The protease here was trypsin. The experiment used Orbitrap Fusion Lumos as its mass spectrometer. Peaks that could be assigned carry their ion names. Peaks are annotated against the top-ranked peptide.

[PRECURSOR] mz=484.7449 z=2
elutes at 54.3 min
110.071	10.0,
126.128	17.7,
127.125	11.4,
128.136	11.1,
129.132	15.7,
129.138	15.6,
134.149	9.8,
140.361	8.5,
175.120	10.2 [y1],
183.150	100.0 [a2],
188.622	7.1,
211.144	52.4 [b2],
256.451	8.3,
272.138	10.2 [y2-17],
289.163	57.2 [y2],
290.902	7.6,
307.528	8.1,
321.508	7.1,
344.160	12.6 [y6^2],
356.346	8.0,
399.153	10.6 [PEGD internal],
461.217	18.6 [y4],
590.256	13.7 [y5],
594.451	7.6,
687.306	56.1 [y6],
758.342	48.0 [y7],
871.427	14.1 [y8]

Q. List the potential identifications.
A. PLAPEGDNR
Estimated probability: 0.99

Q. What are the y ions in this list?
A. y1, y2, y4, y5, y6, y7 and y8.